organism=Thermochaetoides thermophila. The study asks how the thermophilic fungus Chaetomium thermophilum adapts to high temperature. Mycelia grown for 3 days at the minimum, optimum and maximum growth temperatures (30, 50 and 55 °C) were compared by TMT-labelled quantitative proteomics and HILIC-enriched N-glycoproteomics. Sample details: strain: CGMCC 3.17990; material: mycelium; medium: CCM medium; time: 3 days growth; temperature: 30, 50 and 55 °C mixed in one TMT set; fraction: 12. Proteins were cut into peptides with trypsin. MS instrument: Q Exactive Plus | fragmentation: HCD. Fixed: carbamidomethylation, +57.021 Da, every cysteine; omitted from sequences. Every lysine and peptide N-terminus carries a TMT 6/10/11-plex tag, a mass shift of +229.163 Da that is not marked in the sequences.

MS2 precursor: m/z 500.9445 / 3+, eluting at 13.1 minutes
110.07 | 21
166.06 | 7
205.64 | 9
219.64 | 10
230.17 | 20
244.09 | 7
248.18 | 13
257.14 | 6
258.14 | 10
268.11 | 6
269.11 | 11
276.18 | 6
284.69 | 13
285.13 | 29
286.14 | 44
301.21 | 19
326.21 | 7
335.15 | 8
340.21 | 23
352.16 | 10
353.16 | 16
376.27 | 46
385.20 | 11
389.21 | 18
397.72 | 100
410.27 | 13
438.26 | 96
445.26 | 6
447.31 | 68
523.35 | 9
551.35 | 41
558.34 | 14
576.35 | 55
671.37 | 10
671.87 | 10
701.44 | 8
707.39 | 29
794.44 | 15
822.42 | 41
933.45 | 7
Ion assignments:
397.72	b5^2+
438.26	b2
447.31	y2
576.35	y3
376.27	y1
551.35	b3
822.42	y5
707.39	y4
340.21	b4^2+
110.07	immonium H
230.17	tag ion
301.21	b1
389.21	b5-NH3^2+
794.44	b5
558.34	y3-H2O
410.27	a2
219.64	b2^2+
523.35	a3
244.09	int. QD
933.45	y6-NH3
276.18	b3^2+
Putative peptide: AHLQDMEAK
Confidence: almost certain
Other candidates: none
Modified residues: only the fixed ones | Elemental formula: C59[13C]8H111N15[15N]2O19S | Precursor mass error: -3.7 ppm | Explained intensity: 74% | Cleavages seen: 8 of 8 | Source protein: vesicle-fusing ATPase (CTHT_0018520, G0S2U5) | Neutral mass: 1499.812 Da